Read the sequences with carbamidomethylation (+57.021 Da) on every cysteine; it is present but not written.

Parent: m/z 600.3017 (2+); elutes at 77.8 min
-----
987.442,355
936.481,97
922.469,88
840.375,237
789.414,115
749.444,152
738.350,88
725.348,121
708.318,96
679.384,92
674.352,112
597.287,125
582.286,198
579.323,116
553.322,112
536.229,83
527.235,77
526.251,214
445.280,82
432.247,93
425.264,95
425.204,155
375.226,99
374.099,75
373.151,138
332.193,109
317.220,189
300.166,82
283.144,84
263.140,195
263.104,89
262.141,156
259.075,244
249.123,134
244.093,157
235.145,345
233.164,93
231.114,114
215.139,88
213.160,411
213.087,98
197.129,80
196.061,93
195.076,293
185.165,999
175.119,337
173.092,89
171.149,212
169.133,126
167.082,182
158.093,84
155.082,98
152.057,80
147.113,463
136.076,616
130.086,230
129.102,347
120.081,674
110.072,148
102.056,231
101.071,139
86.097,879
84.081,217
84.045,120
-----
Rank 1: VLFDQATYDK
How sure: 0.99
Also possible: nothing close
PTMs: none
Molecular formula: C55H82N12O18
Calculated mass: 1198.5870 Da
Precursor mass error: +1.5 ppm
Share of listed intensity explained: 57%
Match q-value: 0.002
Source protein: Small ribosomal subunit protein eS25 (rps-25, P52821)
Residues: 44-53
Precursor neutral mass: 1198.589 Da
Specificity: one end was not made by the enzyme
Labelled peaks:
a2	185.165
Imm-L/I	86.097
Imm-F	120.081
Imm-Y	136.076
y1	147.113
b2	213.160
y8	987.442
y1-H2O	129.102
y7	840.375
y1-NH3	130.086
Imm-K-NH3	84.081
y4	526.251
internal DQ	244.093
y2	262.141
y3	425.204
Imm-Q	101.071
y5	597.287
y6	725.348
Imm-Q-NH3	84.045
b6	674.352
internal AT-H2O	155.082
y6-NH3	708.318
internal AT	173.092
internal FD	263.104

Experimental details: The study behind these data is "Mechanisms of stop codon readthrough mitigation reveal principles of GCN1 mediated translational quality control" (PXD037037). Species in the dataset: Caenorhabditis elegans and Homo sapiens. Digest: trypsin. MS/MS on Q Exactive HF, fragmentation by HCD.